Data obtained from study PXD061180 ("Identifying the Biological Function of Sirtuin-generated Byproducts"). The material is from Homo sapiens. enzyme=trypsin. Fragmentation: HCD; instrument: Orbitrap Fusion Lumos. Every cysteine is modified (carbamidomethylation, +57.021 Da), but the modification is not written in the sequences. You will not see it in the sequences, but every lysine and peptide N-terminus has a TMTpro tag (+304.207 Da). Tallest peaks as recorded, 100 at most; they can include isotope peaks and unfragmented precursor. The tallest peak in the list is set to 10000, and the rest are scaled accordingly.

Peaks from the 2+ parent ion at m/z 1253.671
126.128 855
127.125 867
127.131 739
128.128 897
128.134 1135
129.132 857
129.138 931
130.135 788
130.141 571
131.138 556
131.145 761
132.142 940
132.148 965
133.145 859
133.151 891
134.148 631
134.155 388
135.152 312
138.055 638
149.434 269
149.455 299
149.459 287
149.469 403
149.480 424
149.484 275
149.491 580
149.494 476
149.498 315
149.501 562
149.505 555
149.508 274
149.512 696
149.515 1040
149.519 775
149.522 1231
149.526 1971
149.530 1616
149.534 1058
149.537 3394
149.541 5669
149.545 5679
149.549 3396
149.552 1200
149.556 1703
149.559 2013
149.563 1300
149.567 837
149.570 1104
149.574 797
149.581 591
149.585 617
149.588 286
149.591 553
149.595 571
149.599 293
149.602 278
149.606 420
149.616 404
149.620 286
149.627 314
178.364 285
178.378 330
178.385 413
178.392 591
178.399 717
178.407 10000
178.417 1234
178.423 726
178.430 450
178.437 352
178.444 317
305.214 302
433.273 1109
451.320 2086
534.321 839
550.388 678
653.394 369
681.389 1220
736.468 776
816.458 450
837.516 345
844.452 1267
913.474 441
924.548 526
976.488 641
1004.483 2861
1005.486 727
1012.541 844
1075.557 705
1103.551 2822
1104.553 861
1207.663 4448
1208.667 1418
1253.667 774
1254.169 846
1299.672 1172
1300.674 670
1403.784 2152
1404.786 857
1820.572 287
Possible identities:
1. QTFYCVPVPGESTWVK: very strong
Molecular formula: C104[13C]14H178N22[15N]4O31S | Theoretical neutral mass: 2505.3223 Da
Fragment matches: 126.13 tag reporter; 127.13 tag reporter; 127.13 tag reporter; 128.13 tag reporter; 128.13 tag reporter; 129.13 tag reporter; 129.14 tag reporter; 130.14 tag reporter; 130.14 tag reporter; 131.14 tag reporter; 131.15 tag reporter; 132.14 tag reporter; 132.15 tag reporter; 133.15 tag reporter; 133.15 tag reporter; 134.15 tag reporter; 134.16 tag reporter; 135.15 tag reporter; 305.21 whole tag; 433.27 b1+; 451.32 y1+; 534.32 b2+; 550.39 y2+; 653.39 a3+; 681.39 b3+; 736.47 y3+; 816.46 a4+; 837.52 y4+; 844.45 b4+; 913.47 y13++; 924.55 y5+; 976.49 a5+; 1004.48 b5+; 1005.49 b5+ iso1; 1075.56 a6+; 1103.55 b6+; 1104.55 b6+ iso1; 1207.66 y8+; 1208.67 y8+ iso1; 1253.67 precursor++; 1254.17 precursor++ iso1; 1299.67 b8+; 1300.67 b8+ iso1; 1403.78 y10+; 1404.79 y10+ iso1